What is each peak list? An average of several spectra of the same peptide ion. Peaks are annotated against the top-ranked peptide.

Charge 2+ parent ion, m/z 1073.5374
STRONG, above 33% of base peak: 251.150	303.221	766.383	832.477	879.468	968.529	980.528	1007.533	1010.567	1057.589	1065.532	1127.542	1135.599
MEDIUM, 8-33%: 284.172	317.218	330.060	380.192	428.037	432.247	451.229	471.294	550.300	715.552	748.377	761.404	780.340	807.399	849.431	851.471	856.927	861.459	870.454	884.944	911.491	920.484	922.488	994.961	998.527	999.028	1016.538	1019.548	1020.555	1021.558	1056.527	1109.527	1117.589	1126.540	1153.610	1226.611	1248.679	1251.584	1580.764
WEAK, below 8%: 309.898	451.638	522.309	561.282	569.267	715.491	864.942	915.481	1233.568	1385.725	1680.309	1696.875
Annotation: {"y2 +HK": 284.17, "b2 +LH": 251.15, "b3 +E": 380.19, "b4 +A": 451.23, "b5 +V": 550.30, "b7 +QE": 807.40, "b8 +I": 920.48, "b9 +V": 1019.55, "a5": 522.31}
Top candidate: LHEAVQEIVPHLN[+0.9840]EHDHK
Reliability: high
Calculated mass: 2145.0603 Da; Share of listed intensity explained: 12%; Bond coverage: 8 of 17; From protein: Uncharacterized protein YdhS (ydhS, P77148); Organism: Escherichia coli

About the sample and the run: Organism(s): Escherichia coli. Fragmentation | HCD.